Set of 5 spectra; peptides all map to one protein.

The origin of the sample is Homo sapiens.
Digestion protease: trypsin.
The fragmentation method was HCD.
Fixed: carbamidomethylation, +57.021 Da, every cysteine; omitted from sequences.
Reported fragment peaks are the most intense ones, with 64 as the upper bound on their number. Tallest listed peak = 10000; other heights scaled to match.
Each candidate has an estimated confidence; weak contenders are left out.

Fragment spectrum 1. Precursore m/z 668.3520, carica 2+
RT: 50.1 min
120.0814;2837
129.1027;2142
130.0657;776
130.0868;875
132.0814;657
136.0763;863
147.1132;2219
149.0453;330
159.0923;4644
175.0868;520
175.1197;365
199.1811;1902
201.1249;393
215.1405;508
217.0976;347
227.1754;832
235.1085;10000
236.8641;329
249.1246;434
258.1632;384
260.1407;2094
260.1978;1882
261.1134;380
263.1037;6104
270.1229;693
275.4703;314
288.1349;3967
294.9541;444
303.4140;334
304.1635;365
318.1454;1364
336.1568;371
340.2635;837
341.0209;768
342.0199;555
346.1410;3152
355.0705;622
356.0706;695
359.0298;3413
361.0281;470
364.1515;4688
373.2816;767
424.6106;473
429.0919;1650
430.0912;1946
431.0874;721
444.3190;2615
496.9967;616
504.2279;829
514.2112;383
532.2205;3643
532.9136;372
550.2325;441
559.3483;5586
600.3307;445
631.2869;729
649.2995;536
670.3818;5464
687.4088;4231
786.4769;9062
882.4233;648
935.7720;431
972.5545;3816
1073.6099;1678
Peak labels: 147.11 -> y1; 260.20 -> y2; 373.28 -> y3; 444.32 -> y4; 559.35 -> y5; 687.41 -> y6; 786.48 -> y7; 972.55 -> y8; 1073.61 -> y9; 263.10 -> b2; 364.15 -> b3; 550.23 -> b4; 649.30 -> b5; 129.10 -> y1-H2O; 130.09 -> y1-NH3; 670.38 -> y6-NH3; 346.14 -> b3-H2O; 532.22 -> b4-H2O; 631.29 -> b5-H2O; 235.11 -> a2; 336.16 -> a3; 199.18 -> int. LL-CO; 227.18 -> int. LL; 249.12 -> int. FT; 260.14 -> int. TW-CO; 270.12 -> int. TW-H2O; 288.13 -> int. TW; 120.08 -> F immonium; 159.09 -> W immonium
Best match: DFTWVQN[+0.9840]ALLK
Posterior probability: 0.99

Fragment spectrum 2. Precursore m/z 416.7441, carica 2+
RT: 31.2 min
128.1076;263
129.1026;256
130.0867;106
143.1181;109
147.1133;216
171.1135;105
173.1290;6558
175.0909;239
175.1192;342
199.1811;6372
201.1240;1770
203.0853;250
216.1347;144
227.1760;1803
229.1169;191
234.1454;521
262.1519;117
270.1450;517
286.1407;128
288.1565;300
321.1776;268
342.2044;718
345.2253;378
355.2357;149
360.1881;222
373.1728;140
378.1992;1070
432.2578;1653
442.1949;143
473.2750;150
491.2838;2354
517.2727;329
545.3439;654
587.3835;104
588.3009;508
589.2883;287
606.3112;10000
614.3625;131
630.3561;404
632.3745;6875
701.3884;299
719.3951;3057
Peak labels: 147.11 -> y1; 234.15 -> y2; 321.18 -> y3; 378.20 -> y4; 491.28 -> y5; 606.31 -> y6; 719.40 -> y7; 227.18 -> b2; 342.20 -> b3; 129.10 -> y1-H2O; 130.09 -> y1-NH3; 216.13 -> y2-H2O; 360.19 -> y4-H2O; 473.28 -> y5-H2O; 588.30 -> y6-H2O; 589.29 -> y6-NH3; 701.39 -> y7-H2O; 199.18 -> a2; 143.12 -> int. LG-CO; 171.11 -> int. LG; 201.12 -> int. LD-CO; 229.12 -> int. LD; 286.14 -> int. DLG; 373.17 -> int. DLGS
Best match: ILDLGSSK
Posterior probability: 0.99

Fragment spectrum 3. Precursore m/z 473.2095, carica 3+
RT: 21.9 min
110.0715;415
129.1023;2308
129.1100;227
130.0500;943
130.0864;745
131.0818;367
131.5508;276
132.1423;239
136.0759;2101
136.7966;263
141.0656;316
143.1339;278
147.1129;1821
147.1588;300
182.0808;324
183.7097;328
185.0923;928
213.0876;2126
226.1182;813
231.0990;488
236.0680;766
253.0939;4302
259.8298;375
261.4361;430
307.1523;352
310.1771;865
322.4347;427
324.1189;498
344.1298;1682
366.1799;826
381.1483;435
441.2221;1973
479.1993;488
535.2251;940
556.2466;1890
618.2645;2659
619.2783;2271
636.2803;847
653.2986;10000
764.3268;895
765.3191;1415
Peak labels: 147.11 -> y1; 310.18 -> y2; 441.22 -> y3; 556.25 -> y4; 653.30 -> y5; 253.09 -> b2; 535.23 -> b5; 636.28 -> b6; 765.32 -> b7; 129.10 -> y1-H2O; 130.09 -> y1-NH3; 764.33 -> y6-H2O; 618.26 -> b6-H2O; 185.09 -> int. PD-CO; 213.09 -> int. PD; 226.12 -> int. PQ; 231.10 -> int. TE; 344.13 -> int. PDM; 110.07 -> H immonium; 136.08 -> Y immonium
Best match: DHPQGTEPDMYK
Posterior probability: 0.99

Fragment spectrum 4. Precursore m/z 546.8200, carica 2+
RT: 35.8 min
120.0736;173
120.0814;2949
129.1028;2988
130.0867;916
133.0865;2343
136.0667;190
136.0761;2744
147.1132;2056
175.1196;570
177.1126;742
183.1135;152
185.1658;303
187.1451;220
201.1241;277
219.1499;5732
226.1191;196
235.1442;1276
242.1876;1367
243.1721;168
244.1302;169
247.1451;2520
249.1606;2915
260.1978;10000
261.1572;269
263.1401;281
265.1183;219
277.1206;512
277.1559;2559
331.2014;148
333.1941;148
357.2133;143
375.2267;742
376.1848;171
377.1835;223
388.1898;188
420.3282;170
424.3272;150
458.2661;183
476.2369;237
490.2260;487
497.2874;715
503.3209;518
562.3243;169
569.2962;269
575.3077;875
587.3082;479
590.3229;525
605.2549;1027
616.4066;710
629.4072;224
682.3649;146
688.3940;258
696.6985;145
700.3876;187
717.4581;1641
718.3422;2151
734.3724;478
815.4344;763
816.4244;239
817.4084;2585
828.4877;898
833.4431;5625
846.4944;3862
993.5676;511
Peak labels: 147.11 -> y1; 260.20 -> y2; 375.23 -> y3; 503.32 -> y4; 616.41 -> y5; 717.46 -> y6; 846.49 -> y7; 993.57 -> y8; 497.29 -> y8 2+; 247.15 -> b2; 376.18 -> b3; 590.32 -> b5; 833.44 -> b7; 129.10 -> y1-H2O; 130.09 -> y1-NH3; 242.19 -> y2-H2O; 243.17 -> y2-NH3; 357.21 -> y3-H2O; 828.49 -> y7-H2O; 815.43 -> b7-H2O; 816.42 -> b7-NH3; 219.15 -> a2; 562.32 -> a5; 244.13 -> int. KD; 277.12 -> int. FE; 458.27 -> int. TLKD; 120.08 -> F immonium
Best match: VFETLKDLK
Posterior probability: 0.99

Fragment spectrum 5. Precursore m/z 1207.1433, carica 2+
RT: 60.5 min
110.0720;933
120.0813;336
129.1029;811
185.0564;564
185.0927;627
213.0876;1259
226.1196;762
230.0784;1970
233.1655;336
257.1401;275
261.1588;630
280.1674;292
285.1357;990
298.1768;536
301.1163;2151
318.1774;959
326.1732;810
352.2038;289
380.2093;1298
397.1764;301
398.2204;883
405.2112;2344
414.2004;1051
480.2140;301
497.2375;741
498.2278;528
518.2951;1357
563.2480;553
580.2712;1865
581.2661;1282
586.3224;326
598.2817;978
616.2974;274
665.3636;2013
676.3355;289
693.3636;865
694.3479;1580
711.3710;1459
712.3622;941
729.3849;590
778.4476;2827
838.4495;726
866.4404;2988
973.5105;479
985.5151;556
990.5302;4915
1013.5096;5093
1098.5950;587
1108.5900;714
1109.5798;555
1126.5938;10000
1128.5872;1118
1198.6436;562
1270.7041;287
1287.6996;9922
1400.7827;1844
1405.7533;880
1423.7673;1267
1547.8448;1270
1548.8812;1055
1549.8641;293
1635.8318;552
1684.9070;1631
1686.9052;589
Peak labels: 261.16 -> y2; 318.18 -> y3; 405.21 -> y4; 518.30 -> y5; 665.36 -> y6; 778.45 -> y7; 990.53 -> y9; 1287.70 -> y12; 1400.78 -> y13; 1547.84 -> y14; 1684.91 -> y15; 230.08 -> b2; 301.12 -> b3; 414.20 -> b4; 616.30 -> b6; 729.38 -> b7; 866.44 -> b8; 1013.51 -> b9; 1126.59 -> b10; 1423.77 -> b13; 1635.83 -> b15; 129.10 -> y1-H2O; 973.51 -> y9-NH3; 397.18 -> b4-NH3; 497.24 -> b5-H2O; 598.28 -> b6-H2O; 711.37 -> b7-H2O; 712.36 -> b7-NH3; 1108.59 -> b10-H2O; 1405.75 -> b13-H2O; 838.45 -> a8; 985.52 -> a9; 1098.60 -> a10; 1198.64 -> prec-NH3 2+; 185.09 -> int. PS; 213.09 -> int. PD; 257.14 -> int. HF-CO; 280.17 -> int. IPS-H2O; 285.14 -> int. HF; 298.18 -> int. IPS; 326.17 -> int. IPD; 398.22 -> int. IHF; 586.32 -> int. PDIFL; 110.07 -> H immonium; 120.08 -> F immonium
Best match: DNALTTIHFIPSIPDIFLSGNK
Posterior probability: 0.99

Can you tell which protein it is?
Toll-like receptor 5 (TLR5, O60602).

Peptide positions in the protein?
ILDLGSSK (99-106), VFETLKDLK (307-315), DNALTTIHFIPSIPDIFLSGNK (393-414), DHPQGTEPDMYK (681-692), DFTWVQNALLK (703-713).

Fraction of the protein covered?
Out of 858 residues, 62; that is 7%.